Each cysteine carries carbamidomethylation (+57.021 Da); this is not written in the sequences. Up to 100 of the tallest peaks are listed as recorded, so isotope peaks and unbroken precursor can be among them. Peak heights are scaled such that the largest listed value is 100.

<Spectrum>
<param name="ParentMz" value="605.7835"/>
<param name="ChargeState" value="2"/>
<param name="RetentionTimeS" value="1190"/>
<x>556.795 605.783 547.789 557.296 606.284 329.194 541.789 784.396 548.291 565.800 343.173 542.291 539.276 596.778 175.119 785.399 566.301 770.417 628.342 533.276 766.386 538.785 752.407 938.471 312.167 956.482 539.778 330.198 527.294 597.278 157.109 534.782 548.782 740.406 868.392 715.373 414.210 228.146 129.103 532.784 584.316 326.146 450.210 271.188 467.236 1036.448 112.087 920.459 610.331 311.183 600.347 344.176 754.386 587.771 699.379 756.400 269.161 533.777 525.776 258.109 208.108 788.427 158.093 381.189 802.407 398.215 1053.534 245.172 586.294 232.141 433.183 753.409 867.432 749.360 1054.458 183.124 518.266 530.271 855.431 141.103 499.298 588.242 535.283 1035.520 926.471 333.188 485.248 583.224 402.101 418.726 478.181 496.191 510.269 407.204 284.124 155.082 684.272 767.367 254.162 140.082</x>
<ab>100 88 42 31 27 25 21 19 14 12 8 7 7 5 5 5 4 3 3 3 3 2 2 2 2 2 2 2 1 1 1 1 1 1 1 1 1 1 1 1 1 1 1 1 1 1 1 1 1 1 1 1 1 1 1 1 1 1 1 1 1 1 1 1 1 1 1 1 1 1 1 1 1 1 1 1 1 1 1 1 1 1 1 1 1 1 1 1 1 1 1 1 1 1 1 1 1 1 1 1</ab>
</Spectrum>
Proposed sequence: RADALTSS(+79.97)PGR [0.98]
Modifications: phosphorylation on S8
Molecular formula: C45H80N17O20P
Calculated mass: 1209.5503 Da
Error: +1.8 ppm
Taxon: Mus musculus
Ions assigned: 175.12 -> y1 +R, 232.14 -> y2 +G, 329.19 -> y3 +P, 496.19 -> y4 +S(+79.97), 583.22 -> y5 +S, 684.27 -> y6 +T, 868.39 -> y8 +AL, 1054.46 -> y10 +AD, 228.15 -> b2 +RA, 343.17 -> b3 +D, 414.21 -> b4 +A, 527.29 -> b5 +L, 628.34 -> b6 +T, 715.37 -> b7 +S, 1036.45 -> b10 +S(+79.97)PG, 157.11 -> y1-H2O, 158.09 -> y1-NH3, 311.18 -> y3-H2O, 312.17 -> y3-NH3, 398.22 -> y4-H3PO4, 478.18 -> y4-H2O, 485.25 -> y5-H3PO4, 586.29 -> y6-H3PO4, 699.38 -> y7-H3PO4, 770.42 -> y8-H3PO4, 956.48 -> y10-H3PO4, 326.15 -> b3-NH3, 510.27 -> b5-NH3, 610.33 -> b6-H2O, 784.40 -> b8-H3PO4, 938.47 -> b10-H3PO4, 499.30 -> a5, 600.35 -> a6, 556.80 -> prec-H3PO4^2, 596.78 -> prec-H2O^2, 605.78 -> prec^2, 155.08 -> PG internal, 258.11 -> ADA internal, 112.09 -> immonium R-NH3, 330.20 -> y3+i, 344.18 -> b3+i, 557.30 -> prec-H3PO4^2+i, 597.28 -> prec-H2O^2+i, 606.28 -> prec^2+i, 785.40 -> b8-H3PO4+i

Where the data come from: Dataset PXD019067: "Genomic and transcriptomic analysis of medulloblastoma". organism=Mus musculus. Digestion: trypsin. Measurements were performed with LTQ Orbitrap Elite as the instrument.